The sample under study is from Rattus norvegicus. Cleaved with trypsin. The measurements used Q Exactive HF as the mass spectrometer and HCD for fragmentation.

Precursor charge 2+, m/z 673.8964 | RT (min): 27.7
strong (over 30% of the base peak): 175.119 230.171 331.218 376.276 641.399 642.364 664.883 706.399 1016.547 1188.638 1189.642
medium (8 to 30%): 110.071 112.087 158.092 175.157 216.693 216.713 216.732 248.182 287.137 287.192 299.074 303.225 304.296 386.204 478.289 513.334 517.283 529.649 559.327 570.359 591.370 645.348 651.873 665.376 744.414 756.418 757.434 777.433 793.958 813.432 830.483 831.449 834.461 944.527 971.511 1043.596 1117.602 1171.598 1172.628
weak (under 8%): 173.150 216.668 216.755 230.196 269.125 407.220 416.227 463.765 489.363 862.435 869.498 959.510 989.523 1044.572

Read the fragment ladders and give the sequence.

Precursor neutral mass is 1345.778 Da (m/z 673.8964, charge state 2+).

From a start of water plus a proton (19.018), the y ions read from the C-terminal end:
y1 376.276: +357.258 = K(+229.16)
y2 513.334: +137.058 = H
y3 570.359: +57.025 = G
y4 641.399: +71.040 = A
y5 756.418: +115.019 = D
y6 869.498: +113.080 = L/I
Between the last y ion and the whole peptide (MH+): 477.29 = possibly F + T, after taking off the terminal +229.16

b series, reading in from the N-terminus, initial value a proton (1.007):
b1 331.218: +330.211 = T with the terminal +229.16
b2 478.289: +147.071 = F
b3 591.370: +113.081 = L/I
b4 706.399: +115.029 = D
b5 777.433: +71.034 = A
b6 834.461: +57.028 = G
b7 971.511: +137.050 = H
Difference between MH+ less water and the last b ion: 357.26 = K(+229.16)

The peptide [TMT6plex]-TFLDAGHK[TMT6plex] is the match, with a theoretical mass of 1345.776 Da. The masses do not tell L from I, so that choice is not read from the ladders.

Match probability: 0.99
Explained peaks: 230.17: cleaved tag; 706.40: b4; 376.28: y1; 641.40: y4; 331.22: b1; 664.88: parent-H2O++; 665.38: parent-NH3++; 110.07: imm H; 756.42: y5; 478.29: b2; 591.37: b3; 570.36: y3; 513.33: y2; 303.23: a1; 834.46: b6; 777.43: b5; 971.51: b7; 869.50: y6